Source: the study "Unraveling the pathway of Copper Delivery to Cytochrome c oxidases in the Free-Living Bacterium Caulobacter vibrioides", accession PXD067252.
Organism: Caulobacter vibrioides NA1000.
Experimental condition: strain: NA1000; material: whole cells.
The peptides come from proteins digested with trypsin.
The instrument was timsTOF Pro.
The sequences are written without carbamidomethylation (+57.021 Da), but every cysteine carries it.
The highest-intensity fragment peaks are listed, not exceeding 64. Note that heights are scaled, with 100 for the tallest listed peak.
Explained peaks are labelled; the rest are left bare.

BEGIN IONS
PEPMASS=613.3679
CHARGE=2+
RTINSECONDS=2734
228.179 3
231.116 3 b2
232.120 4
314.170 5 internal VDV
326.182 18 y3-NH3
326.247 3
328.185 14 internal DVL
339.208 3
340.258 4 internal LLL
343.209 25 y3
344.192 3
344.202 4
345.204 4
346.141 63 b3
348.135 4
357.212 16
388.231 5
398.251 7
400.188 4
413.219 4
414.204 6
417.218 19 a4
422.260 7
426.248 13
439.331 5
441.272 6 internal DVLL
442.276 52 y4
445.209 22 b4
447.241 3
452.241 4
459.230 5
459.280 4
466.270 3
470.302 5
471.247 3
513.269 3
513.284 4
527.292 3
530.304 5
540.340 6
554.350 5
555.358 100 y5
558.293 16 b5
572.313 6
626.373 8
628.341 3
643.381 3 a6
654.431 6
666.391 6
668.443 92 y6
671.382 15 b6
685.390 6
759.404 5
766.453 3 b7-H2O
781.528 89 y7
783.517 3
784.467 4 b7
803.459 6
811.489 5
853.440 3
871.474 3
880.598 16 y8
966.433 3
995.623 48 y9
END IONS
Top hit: MVDVLLLVPAR (confidence 99%)
PTMs: none
Matched intensity: 75%
Bonds covered: 7 of 10
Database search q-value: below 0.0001
Protein match: ATP-grasp domain protein (CCNA_03848, A0A0H3CDC5)
Species: Caulobacter vibrioides
Order not shown by the fragments: M1-V2, P9-R11